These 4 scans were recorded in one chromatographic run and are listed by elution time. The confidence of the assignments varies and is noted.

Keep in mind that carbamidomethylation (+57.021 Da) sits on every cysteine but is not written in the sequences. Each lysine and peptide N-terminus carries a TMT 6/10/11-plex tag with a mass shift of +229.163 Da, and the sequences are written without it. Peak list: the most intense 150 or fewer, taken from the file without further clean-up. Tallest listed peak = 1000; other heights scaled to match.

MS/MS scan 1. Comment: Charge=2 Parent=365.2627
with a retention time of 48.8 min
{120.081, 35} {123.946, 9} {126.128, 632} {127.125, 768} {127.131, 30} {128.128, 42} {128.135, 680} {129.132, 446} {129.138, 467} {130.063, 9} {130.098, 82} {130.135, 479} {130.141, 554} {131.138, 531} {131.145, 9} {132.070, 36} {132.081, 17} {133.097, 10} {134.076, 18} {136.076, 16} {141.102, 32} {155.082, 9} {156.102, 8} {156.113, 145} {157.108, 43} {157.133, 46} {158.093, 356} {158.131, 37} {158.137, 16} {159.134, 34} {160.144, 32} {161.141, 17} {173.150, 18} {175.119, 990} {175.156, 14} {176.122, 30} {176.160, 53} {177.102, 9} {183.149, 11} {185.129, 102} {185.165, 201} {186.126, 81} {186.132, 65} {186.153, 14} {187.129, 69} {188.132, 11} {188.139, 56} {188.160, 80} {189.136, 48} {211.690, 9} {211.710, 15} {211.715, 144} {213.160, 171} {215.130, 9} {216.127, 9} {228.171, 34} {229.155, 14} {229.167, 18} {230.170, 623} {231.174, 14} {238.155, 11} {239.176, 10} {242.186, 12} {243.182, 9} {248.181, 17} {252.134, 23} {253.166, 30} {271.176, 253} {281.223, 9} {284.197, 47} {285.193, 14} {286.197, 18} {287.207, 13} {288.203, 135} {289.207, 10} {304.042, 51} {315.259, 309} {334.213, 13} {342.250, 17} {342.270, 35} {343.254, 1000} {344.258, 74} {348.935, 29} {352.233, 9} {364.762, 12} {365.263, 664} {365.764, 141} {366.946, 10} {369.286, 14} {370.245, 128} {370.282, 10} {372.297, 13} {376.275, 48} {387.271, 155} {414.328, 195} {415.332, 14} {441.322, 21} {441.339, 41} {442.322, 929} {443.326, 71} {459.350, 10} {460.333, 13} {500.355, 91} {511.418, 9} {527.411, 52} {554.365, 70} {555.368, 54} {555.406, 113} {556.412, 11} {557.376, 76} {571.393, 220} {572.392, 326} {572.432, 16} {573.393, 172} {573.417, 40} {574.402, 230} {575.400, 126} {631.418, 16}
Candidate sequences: no confident match

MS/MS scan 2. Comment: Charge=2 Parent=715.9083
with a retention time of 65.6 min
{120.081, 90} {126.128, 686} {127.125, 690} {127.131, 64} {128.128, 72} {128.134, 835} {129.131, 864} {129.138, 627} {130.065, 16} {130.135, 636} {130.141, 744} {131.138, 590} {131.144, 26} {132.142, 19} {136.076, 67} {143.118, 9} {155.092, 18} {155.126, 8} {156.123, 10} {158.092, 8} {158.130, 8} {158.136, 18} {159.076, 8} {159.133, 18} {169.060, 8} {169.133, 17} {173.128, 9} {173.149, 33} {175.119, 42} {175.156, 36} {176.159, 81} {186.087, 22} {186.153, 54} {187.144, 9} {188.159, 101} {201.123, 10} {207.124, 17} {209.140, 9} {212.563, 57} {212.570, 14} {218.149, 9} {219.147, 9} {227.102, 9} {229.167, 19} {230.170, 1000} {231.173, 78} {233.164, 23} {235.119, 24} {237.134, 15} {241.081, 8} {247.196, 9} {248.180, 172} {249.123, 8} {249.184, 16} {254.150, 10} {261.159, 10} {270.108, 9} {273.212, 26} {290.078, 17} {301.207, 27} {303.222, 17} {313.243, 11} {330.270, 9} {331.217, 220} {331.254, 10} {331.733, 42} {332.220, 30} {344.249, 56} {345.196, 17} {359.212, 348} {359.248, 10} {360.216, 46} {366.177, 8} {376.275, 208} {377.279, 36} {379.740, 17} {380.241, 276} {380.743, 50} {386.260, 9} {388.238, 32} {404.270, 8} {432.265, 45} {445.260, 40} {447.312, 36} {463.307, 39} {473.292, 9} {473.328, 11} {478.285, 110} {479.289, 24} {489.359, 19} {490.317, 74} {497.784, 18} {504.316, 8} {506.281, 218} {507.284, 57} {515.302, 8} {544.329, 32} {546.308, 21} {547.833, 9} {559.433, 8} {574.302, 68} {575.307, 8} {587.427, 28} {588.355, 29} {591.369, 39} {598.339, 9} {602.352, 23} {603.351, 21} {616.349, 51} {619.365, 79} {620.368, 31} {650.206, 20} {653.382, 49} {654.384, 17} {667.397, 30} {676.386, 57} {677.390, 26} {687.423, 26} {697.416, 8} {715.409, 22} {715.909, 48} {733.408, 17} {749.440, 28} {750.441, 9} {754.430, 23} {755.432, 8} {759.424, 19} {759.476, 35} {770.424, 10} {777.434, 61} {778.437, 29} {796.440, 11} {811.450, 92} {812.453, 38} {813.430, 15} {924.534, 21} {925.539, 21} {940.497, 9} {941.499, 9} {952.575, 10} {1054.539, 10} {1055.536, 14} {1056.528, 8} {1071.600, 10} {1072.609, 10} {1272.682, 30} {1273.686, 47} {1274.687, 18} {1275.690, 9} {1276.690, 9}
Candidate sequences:
1. EFLGTYNK at M+1, probability 0.90
Mods: only the fixed ones
Bonds covered: 7 of 7
Ion assignments: cleaved tag 230.17; reporter 129.13; reporter 128.13; reporter 130.14; reporter 127.13; reporter 126.13; reporter 130.14; reporter 129.14; reporter 131.14; b1 359.21; a1 331.22; b2 506.28; y1 376.28; a2 478.29; y5 811.45; imm F 120.08; b3 619.37; cleaved tag iso1 231.17; y2 490.32; reporter 128.13; imm Y 136.08; reporter 127.13; b5 777.43; b2 iso1 507.28; b4 676.39; y3 653.38; prec 2+ iso1 715.91; b1 iso1 360.22; a3 591.37; y5 iso1 812.45; y1 iso1 377.28; b3 iso1 620.37; a1 iso1 332.22; b5 iso1 778.44; a5 749.44; b4 iso1 677.39; reporter 131.14; a2 iso1 479.29; y4 754.43; prec 2+ 715.41; y6 iso1 925.54; y6 924.53; reporter iso1 132.14; b5-H2O 759.42; y3 iso1 654.38; b7 iso1 1055.54; b7 1054.54; y7 iso1 1072.61; y7 1071.60; y1-NH3 359.25; a5 iso1 750.44; b6 iso1 941.50; y2-NH3 473.29; b6 940.50; y4 iso1 755.43

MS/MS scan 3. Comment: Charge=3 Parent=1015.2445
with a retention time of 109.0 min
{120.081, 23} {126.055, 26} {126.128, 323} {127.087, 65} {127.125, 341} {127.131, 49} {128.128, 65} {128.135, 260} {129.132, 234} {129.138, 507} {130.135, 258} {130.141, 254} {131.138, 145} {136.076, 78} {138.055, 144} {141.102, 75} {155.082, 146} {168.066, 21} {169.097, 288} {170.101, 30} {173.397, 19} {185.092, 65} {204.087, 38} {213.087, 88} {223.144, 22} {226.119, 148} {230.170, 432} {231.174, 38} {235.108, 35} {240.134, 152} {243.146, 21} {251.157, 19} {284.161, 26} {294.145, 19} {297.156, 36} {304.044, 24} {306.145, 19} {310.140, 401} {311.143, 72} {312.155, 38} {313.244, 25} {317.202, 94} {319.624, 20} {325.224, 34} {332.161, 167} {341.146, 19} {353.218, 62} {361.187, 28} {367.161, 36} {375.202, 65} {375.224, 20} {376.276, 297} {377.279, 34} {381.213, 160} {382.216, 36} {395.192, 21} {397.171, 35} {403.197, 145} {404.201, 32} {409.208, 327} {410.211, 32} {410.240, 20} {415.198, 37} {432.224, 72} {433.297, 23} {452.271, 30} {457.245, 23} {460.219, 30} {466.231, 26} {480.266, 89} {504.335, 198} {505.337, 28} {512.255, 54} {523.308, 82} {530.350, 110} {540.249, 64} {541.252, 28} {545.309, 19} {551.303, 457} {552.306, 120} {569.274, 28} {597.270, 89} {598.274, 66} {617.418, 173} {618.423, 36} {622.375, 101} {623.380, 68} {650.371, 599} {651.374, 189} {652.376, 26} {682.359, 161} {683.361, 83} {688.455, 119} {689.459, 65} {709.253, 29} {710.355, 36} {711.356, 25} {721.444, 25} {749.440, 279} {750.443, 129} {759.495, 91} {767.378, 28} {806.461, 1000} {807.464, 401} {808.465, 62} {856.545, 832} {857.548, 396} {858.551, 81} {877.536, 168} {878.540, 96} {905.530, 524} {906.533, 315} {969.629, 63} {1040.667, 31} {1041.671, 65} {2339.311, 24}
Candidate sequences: not identified

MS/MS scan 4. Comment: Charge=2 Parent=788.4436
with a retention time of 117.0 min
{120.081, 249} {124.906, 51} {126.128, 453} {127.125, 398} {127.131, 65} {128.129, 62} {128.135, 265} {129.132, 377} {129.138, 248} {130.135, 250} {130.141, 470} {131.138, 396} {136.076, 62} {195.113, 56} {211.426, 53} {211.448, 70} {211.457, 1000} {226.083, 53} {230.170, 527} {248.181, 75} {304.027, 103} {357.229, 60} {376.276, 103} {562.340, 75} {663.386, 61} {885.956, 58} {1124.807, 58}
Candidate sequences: unidentified

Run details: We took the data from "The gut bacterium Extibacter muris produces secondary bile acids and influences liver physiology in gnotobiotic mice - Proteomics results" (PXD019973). In terms of species, the sample is from Mus musculus. Sample details: material: liver. The protease used was trypsin. Note that the instrument was Q Exactive HF.